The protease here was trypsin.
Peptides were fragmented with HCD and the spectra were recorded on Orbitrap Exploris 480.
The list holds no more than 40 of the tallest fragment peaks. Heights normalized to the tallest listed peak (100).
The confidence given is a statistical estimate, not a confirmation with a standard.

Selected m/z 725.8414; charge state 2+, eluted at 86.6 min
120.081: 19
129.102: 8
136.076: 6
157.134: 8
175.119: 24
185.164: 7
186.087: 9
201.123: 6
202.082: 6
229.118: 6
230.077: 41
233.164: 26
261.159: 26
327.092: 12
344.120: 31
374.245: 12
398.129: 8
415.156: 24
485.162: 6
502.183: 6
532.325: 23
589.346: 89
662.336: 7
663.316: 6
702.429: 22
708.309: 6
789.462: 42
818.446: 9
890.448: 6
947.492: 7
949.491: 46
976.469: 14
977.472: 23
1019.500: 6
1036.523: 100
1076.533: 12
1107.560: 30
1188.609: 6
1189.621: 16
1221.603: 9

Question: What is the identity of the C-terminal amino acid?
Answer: R (arginine).

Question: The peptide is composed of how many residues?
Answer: 13 amino acid residues.

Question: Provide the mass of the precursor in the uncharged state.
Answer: In daltons, 1449.668, from (m/z − 1.00728) × 2.

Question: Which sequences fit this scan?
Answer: DNNASC(cam)SIGPFIR
Est. probability: 0.99

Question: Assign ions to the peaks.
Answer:
120.08 → imm(F)
175.12 → y1+
186.09 → internal NA
201.12 → internal SI
202.08 → a2+
230.08 → b2+
233.16 → internal FI-CO
261.16 → internal FI
327.09 → b3-NH3+
344.12 → b3+
398.13 → b4-NH3+
415.16 → b4+
485.16 → b5-NH3+
502.18 → b5+
532.33 → y4+
589.35 → y5+
702.43 → y6+
789.46 → y7+
949.49 → y8+
1019.50 → y9-NH3+
1036.52 → y9+
1107.56 → y10+
1221.60 → y11+

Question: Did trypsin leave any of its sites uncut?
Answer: It has none.

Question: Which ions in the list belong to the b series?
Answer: b2, b3, b4 and b5.

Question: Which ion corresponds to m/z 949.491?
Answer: m/z 949.491: y8+, the last 8 residues (CSIGPFIR), charge 1+.